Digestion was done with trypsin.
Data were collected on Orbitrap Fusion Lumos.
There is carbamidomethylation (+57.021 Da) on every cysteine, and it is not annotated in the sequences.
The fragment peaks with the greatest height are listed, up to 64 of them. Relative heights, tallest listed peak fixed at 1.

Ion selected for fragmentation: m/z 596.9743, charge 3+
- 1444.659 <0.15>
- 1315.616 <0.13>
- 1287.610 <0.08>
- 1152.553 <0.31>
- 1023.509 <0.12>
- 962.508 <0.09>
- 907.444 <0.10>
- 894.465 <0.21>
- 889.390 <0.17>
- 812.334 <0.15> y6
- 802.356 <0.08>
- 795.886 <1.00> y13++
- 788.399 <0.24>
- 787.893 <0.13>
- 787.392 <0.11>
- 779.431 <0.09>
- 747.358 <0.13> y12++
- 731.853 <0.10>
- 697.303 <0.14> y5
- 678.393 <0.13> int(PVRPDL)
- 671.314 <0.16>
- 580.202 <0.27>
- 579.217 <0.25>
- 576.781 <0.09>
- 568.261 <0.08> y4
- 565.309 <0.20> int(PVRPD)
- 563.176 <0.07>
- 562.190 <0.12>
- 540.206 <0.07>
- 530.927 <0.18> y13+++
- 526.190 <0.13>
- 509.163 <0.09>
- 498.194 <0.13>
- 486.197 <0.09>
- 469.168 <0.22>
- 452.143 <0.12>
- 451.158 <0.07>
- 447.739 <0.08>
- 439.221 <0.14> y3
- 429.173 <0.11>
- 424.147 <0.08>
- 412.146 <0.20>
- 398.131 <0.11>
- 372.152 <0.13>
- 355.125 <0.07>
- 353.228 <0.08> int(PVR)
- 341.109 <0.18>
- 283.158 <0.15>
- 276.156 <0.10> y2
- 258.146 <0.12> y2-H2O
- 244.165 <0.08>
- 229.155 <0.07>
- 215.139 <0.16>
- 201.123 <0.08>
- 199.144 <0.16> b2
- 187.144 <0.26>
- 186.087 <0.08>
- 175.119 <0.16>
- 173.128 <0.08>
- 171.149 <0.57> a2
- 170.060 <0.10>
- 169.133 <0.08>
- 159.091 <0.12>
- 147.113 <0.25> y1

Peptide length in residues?
It has 15 residues.

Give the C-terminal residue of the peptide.
K (lysine).

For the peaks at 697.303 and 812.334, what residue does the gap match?
The peaks are 115.031 apart, matching aspartate (D) with residue mass 115.027.

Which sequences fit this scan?
VVPVRPDLTDEEYEK
Reliability: very strong